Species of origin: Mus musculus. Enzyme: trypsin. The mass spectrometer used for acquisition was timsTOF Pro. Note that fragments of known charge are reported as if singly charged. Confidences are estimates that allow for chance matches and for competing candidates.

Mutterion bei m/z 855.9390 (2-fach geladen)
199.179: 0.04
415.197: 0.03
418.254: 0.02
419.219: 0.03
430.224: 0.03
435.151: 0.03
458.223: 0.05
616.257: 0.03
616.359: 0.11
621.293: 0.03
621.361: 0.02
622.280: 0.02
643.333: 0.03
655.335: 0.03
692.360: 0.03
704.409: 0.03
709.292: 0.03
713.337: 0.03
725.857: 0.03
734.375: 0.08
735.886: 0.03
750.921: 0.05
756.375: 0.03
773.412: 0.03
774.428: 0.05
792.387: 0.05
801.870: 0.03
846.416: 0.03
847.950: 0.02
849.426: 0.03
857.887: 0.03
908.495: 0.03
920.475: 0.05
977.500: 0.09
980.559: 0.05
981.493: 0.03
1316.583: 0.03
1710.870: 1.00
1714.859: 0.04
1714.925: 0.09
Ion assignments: 773.412: y8, 920.475: y9 +F, 977.500: y10 +G, 458.223: b3 +NEK[hydroxyisobutyryl], 621.293: b4 +Y, 734.375: b5 +L, 756.375: y8-NH3, 430.224: a3, 1710.870: parent
Interpretation: NEK[hydroxyisobutyryl]YLGFGTPSNLGK
Confidence: toss-up
Measured neutral mass: 1709.863 Da